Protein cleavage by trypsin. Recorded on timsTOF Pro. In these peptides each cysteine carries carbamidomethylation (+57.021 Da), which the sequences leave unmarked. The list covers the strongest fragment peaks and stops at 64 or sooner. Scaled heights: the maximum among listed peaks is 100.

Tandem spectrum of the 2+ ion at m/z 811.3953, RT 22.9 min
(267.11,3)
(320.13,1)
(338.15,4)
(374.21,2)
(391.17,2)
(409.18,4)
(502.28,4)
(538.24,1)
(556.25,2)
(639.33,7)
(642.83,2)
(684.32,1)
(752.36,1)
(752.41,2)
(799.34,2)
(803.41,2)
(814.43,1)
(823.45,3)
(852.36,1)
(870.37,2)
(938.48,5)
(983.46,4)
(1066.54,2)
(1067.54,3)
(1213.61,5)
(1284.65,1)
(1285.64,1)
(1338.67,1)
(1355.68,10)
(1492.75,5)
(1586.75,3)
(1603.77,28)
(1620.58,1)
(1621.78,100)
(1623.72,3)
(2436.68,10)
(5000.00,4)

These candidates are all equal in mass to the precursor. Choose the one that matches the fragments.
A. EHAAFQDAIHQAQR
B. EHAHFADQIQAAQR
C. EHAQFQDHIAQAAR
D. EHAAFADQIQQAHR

A, which is EHAAFQDAIHQAQR. Matched b and y fragment ions: 20 for A, 7 for B, 6 for C and 14 for D.

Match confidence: near certain, 99%
Annotation:
267.11: b2
320.13: b3-H2O
338.15: b3
374.21: y3
391.17: b4-H2O
409.18: b4
502.28: y4
538.24: b5-H2O
556.25: b5
639.33: y5
642.83: y11^2
684.32: b6
752.41: y6
799.34: b7
823.45: y7
852.36: b8-H2O
870.37: b8
938.48: y8
983.46: b9
1066.54: y9
1067.54: y9+i
1213.61: y10
1284.65: y11
1285.64: y11+i
1338.67: y12-NH3
1355.68: y12
1492.75: y13
1621.78: precursor